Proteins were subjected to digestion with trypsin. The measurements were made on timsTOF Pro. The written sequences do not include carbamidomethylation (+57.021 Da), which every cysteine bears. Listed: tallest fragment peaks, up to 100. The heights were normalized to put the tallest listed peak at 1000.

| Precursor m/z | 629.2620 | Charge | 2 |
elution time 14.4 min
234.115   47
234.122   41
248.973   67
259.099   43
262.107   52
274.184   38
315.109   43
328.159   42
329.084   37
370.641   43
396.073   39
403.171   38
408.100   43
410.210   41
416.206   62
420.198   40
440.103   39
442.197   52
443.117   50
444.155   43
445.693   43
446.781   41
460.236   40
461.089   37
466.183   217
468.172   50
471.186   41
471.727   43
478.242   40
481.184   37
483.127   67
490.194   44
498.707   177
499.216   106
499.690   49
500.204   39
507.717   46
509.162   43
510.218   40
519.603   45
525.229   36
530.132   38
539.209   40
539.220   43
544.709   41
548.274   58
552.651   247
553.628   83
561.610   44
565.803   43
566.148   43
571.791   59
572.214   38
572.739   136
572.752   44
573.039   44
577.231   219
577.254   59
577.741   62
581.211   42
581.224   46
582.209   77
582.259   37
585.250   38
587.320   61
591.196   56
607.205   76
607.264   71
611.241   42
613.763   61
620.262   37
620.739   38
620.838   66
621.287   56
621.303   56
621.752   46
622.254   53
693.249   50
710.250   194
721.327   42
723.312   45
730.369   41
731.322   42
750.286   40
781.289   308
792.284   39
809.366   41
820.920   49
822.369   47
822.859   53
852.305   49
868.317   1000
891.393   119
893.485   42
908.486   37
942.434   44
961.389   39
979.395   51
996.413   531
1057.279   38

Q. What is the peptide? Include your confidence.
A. NFKSAEDCMR
Probability: 99%

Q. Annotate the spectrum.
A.
234.122 → a2
416.206 → int KSAE
466.183 → y3
468.172 → b8-NH3 2+
490.194 → y8-NH3 2+
498.707 → y8 2+
548.274 → b5
581.211 → y4
620.262 → precursor-H2O 2+
710.250 → y5
781.289 → y6
868.317 → y7
979.395 → y8-NH3
996.413 → y8